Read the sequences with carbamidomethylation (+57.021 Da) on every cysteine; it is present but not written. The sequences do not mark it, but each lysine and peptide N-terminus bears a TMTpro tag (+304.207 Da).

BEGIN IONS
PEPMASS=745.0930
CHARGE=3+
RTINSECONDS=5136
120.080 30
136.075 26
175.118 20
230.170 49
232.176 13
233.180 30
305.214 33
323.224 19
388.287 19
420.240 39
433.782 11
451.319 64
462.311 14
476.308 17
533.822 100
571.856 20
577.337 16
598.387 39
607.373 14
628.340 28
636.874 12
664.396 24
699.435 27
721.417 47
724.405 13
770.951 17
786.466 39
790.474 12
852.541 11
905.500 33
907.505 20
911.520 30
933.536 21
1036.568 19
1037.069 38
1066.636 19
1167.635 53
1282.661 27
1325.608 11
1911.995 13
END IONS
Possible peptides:
#1 DKVN[Deamidated]SFFSTFK (prob. 99%)
PTMs: deamidation on N4
Calculated mass: 2232.2612 Da
Intensity explained: 50%
Bonds covered: 10 of 10
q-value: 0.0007
Measured neutral mass: 2232.257 Da
Order not fixed by the main ion series: none
Peak annotations:
533.822: b4^2
451.319: y1
1167.635: y7
420.240: b1
598.387: y2
786.466: y4
305.214: intact tag
120.080: imm(F)
1282.661: y8
699.435: y3
933.536: y5
1066.636: b4
476.308: b3^2
577.337: b5^2
724.405: b7^2
852.541: b2

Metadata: The specimen is from Homo sapiens. Protease for the digest: trypsin. Peptides were fragmented with HCD and the spectra were recorded on Orbitrap Exploris 480.